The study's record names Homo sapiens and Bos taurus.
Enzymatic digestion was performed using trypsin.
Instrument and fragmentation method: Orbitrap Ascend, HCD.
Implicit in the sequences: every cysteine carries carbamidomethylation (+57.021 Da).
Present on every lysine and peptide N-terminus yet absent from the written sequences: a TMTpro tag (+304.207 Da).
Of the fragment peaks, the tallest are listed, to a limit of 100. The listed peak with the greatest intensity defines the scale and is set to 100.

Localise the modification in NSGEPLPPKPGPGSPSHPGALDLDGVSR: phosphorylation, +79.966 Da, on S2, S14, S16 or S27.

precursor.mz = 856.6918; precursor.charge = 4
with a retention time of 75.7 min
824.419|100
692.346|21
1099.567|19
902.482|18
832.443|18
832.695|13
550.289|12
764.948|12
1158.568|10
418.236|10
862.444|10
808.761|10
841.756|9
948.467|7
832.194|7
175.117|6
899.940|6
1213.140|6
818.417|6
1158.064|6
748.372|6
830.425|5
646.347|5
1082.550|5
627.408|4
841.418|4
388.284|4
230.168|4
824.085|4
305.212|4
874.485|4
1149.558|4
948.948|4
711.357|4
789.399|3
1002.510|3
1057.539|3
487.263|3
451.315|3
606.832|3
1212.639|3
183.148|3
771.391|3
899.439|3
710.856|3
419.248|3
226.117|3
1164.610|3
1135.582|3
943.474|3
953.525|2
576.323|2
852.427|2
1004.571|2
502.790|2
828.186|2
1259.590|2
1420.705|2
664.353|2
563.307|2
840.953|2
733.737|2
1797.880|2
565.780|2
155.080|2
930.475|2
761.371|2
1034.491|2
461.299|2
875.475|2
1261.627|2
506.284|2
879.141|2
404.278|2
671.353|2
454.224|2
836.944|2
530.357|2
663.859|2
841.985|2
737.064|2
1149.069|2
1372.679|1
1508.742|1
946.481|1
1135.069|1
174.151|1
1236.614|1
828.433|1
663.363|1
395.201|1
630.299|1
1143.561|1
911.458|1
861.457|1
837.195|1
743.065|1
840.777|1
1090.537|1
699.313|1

Checked against y14²⁺ at 710.856 and y14 at 1420.705: S14 fits, no fit for S16. A fit to b4 at 692.346, b9²⁺ at 764.948 and b6 at 902.482 is obtained with S14 and not with S2. Placement on S14 fits y4 at 418.236, y11²⁺ at 550.289 and y11 at 1099.567; placement on S27 does not. The modification is on S14: NSGEPLPPKPGPGS[+79.9663]PSHPGALDLDGVSR.

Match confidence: secure, 99%
Ions assigned:
y1	175.12
y4	418.24
y6	646.35
y7	761.37
y10	1002.51
y11	1099.57
y11²⁺	550.29
y12	1236.61
y14	1420.71
y14²⁺	710.86
y22²⁺	1261.63
y22³⁺	841.42
y24³⁺	911.46
b1	419.25
b2	506.28
b3	563.31
b4	692.35
b5	789.40
b6	902.48
b9²⁺	764.95
b11²⁺	841.99
y11-NH3	1082.55
y19-H3PO4	1797.88
y19-H3PO4²⁺	899.44
y22-H3PO4²⁺	1212.64
b5-H2O	771.39
b14-H3PO4²⁺	953.53
a4	664.35
a6	874.49
prec-H3PO4⁴⁺	832.19
prec-NH3⁴⁺	852.43
internal PGA	226.12
internal PGALD	454.22
internal PPK	627.41
whole tag	305.21
y14²⁺ iso1	711.36
prec-H3PO4⁴⁺ iso1	832.44
prec-H3PO4⁴⁺ iso2	832.70
y22³⁺ iso1	841.76
y22-H3PO4²⁺ iso1	1213.14